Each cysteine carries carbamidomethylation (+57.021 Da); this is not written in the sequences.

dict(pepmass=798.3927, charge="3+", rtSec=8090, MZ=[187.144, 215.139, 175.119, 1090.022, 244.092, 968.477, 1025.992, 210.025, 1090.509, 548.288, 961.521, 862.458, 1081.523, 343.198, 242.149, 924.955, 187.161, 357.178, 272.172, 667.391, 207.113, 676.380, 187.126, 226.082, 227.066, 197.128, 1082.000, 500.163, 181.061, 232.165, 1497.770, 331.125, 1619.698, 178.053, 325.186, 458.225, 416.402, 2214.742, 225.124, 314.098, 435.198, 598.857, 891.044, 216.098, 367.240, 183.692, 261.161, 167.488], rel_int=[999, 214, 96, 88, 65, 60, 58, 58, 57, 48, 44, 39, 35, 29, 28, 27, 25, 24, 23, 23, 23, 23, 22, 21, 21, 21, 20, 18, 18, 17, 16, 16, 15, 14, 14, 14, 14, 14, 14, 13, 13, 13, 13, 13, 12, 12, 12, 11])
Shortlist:
1. TLQDSGELDMARDVWKIMER, 99%
Modifications: none; Theoretical neutral mass: 2392.1515 Da; Error: +2.0 ppm; Explained intensity: 78%; Bonds covered: 10 of 19; From protein: Uncharacterized protein (LtaPh_2409100, A0A640KI98); Protein positions: 183-202; Species: Leishmania tarentolae; Observed mass: 2392.156 Da
Marked peaks: a2 = 187.144 | b2 = 215.139 | y1 = 175.119 | y18²⁺ = 1090.022 | int. QD = 244.092 | y16²⁺ = 968.477 | y17²⁺ = 1025.992 | y4 = 548.288 | y7 = 961.521 | y6 = 862.458 | b3 = 343.198 | int. LQ = 242.149 | y15²⁺ = 924.955 | int. LQD = 357.178 | y5 = 676.380 | b2-H2O = 197.128 | int. QDS = 331.125 | b3-H2O = 325.186 | b4 = 458.225 | y3 = 435.198 | int. QD-CO = 216.098

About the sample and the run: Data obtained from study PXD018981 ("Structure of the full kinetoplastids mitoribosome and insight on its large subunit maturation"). Organisms in this study: Leishmania tarentolae and Trypanosoma cruzi cruzi. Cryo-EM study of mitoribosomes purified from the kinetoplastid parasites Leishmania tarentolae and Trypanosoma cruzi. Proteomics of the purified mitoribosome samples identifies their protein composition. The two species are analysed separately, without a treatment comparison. The digestion used trypsin. Note that the data were acquired on Q Exactive with HCD fragmentation.